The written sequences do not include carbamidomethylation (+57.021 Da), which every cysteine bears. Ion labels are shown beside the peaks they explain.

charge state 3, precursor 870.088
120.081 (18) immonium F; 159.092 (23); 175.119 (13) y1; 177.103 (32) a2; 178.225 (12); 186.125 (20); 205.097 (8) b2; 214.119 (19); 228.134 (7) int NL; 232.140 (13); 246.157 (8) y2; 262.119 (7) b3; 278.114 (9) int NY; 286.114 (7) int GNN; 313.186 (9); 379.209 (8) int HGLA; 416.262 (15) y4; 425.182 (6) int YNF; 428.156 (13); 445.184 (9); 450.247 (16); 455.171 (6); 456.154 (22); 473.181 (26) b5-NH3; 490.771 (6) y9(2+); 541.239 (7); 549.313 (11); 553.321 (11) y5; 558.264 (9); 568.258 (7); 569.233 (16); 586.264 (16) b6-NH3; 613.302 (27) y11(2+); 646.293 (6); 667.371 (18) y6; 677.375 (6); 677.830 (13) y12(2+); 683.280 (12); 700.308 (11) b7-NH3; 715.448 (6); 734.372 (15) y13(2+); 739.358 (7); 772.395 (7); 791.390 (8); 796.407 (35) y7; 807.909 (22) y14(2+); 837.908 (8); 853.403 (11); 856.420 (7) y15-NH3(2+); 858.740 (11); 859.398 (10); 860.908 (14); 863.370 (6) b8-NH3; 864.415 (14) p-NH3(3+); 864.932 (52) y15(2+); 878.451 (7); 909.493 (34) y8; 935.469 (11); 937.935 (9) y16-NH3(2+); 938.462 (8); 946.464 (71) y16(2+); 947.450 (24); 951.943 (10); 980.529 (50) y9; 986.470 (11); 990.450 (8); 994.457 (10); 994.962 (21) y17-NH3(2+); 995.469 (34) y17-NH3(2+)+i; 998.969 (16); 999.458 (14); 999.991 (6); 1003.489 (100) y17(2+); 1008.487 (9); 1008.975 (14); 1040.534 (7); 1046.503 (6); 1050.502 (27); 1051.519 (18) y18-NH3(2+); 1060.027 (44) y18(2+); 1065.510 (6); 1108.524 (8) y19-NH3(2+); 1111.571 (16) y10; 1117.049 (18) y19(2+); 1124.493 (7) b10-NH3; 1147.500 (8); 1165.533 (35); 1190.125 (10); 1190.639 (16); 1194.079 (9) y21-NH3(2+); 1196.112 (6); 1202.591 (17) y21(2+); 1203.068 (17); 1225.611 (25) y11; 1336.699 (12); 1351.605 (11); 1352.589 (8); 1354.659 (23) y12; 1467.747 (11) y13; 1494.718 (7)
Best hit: GFGNNLNYNFLENMALENHGLAR (prob. 0.99)
Formula: C114H170N34O35S
Calculated mass: 2607.2289 Da
Intensity explained: 59%
Peptide ends: one end was not made by the enzyme
Order not fixed by the main ion series: G1-F2, G20-L21

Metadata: Digestion: trypsin. The instrument was Orbitrap Fusion Lumos, and the fragmentation method was HCD.